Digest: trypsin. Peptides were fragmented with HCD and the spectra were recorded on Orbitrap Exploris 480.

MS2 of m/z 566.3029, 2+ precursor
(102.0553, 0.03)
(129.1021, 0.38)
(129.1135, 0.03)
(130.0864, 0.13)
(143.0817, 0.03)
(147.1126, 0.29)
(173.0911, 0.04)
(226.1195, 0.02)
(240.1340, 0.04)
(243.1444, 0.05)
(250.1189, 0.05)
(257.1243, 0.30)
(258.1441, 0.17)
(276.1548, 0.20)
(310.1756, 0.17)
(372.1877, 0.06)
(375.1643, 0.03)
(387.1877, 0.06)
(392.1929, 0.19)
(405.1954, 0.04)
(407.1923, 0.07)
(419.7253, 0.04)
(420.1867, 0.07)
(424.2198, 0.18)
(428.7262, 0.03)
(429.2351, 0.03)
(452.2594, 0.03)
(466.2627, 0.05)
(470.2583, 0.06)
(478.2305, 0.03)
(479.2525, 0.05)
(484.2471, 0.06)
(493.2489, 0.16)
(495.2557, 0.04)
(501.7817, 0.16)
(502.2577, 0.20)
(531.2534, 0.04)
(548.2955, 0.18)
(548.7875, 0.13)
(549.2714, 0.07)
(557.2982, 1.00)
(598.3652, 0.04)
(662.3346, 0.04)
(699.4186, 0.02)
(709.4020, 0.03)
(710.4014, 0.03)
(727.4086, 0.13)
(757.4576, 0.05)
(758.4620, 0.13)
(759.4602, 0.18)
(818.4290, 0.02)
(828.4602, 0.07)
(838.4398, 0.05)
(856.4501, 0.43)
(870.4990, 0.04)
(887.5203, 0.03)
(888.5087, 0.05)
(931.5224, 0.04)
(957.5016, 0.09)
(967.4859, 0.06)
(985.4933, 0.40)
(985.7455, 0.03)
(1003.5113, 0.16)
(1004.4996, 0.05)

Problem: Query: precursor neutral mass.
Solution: 1130.591 Da, where the mass equals 2 times (m/z − 1.00728).

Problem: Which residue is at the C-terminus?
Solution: Lysine, K.

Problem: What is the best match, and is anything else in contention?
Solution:
1) EALRKEEEK (0.99)

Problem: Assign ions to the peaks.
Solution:
ion	m/z
a1	102.0553
y1-H2O	129.1021
imm R	129.1135
y1-NH3	130.0864
y1	147.1126
a2	173.0911
y2-H2O	258.1441
y2	276.1548
y3-H2O	387.1877
y3	405.1954
b7-H2O²⁺	419.7253
b7²⁺	428.7262
b4-H2O	452.2594
y7²⁺	466.2627
b8-H2O²⁺	484.2471
b8²⁺	493.2489
y8²⁺	501.7817
parent-H2O²⁺	557.2982
b5	598.3652
y5	662.3346
b6-H2O	709.4020
b6	727.4086
y6	818.4290
a7	828.4602
b7-H2O	838.4398
b7	856.4501
y7	931.5224
a8	957.5016
b8-H2O	967.4859
b8	985.4933

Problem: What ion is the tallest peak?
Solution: The peak at m/z 557.2982 belongs to parent-H2O²⁺, i.e. the whole peptide after loss of water.

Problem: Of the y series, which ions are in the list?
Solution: y1, y2, y3, y5, y6, y7 and y8.

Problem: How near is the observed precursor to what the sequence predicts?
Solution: The theoretical value, m/z 566.3039, yields a relative error of -1.7 ppm.